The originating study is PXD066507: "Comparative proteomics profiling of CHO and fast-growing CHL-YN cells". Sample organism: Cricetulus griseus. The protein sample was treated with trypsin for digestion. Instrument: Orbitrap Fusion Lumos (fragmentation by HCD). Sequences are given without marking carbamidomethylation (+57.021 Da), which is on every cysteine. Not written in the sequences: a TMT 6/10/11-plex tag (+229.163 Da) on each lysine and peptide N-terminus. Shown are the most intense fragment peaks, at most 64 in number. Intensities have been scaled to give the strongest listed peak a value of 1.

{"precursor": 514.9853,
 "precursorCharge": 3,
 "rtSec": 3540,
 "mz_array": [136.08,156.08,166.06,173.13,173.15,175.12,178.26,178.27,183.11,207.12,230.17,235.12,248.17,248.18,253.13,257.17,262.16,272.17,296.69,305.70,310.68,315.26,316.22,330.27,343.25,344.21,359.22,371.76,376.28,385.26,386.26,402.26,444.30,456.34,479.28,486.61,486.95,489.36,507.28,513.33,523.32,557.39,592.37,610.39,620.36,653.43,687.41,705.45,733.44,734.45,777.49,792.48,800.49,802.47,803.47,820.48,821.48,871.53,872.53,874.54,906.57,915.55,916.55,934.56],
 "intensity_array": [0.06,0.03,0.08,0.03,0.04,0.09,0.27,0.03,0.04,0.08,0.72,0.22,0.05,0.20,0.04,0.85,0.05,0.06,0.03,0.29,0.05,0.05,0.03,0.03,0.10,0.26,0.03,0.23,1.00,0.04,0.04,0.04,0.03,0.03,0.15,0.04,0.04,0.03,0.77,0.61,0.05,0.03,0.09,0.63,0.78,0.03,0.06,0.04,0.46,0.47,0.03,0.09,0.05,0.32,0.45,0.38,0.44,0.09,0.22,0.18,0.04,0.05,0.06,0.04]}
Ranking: {"NYLLSLPHK": 0.99}
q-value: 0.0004; Neutral mass: 1541.934 Da
Explained peaks: y1 +K (376.28); y2 +H (513.33); y2²⁺ (257.17); y3 +P (610.39); y3²⁺ (305.70); b1 +N (344.21); b2 +Y (507.28); b3 +L (620.36); b4 +L (733.44); b5 +S (820.48); y6-NH3 (906.57); b5-H2O (802.47); b6-H2O (915.55); a1 (316.22); a2 (479.28); a3 (592.37); a4 (705.45); a5 (792.48); internal-PH-CO (207.12); internal-PH (235.12); immonium Y (136.08); intact tag (230.17)